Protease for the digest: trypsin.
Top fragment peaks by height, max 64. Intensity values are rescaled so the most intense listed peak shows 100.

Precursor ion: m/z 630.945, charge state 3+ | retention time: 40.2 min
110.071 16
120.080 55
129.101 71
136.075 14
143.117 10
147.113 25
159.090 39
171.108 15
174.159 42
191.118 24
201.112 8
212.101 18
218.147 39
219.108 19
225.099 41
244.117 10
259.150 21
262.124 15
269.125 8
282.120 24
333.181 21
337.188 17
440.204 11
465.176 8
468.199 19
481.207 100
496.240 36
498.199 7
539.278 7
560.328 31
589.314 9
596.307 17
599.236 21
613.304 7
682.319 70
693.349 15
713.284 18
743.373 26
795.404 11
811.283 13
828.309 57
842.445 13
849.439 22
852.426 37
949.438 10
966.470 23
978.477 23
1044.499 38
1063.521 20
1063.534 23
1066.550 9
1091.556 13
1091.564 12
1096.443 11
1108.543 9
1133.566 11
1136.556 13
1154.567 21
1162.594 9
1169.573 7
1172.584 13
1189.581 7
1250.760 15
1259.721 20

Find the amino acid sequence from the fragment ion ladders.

Charge 3+ and m/z 630.945 put the neutral mass of the precursor at 1889.813 Da.

Here is the y series, read from the C-terminus and starting from water plus a proton (19.018):
y1 147.113: +128.095 = K
y2 218.147: +71.034 = A
y3 333.181: +115.034 = D
y4 496.240: +163.059 = Y
y5 682.319: +186.079 = W
y6 795.404: +113.085 = L/I
y7 852.426: +57.022 = G
y8 966.470: +114.044 = N
y9 1063.521: +97.051 = P
What remains between the final y ion and the whole peptide (MH+)? 827.30 = an unread stretch

From a start of one proton (1.007), the b ions read from the N-terminal end:
b2 225.099: +224.092 = possibly H + S
b3 282.120: +57.021 = G
b4 468.199: +186.079 = W
b5 599.236: +131.037 = M
b6 713.284: +114.048 = N
b7 828.309: +115.025 = D

These singly charged ions give only part of the sequence: <224.092>GWMNDPNGLWYDAK. I and L are not distinguished.

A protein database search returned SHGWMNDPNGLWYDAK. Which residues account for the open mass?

224.092 Da is SH, whose residues add up to 224.091.
The peptide's calculated mass is 1889.816 Da.

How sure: secure
Peak identities:
mz,ion
110.07,immonium H
129.10,y1-H2O
136.08,immonium Y
147.11,y1
159.09,immonium W
218.15,y2
225.10,b2
269.13,internal-PNG
282.12,b3
333.18,y3
440.20,a4
465.18,internal-WYD
468.20,b4
496.24,y4
599.24,b5
682.32,y5
713.28,b6
795.40,y6
811.28,b7-NH3
828.31,b7
852.43,y7
949.44,y8-NH3
966.47,y8
1063.52,y9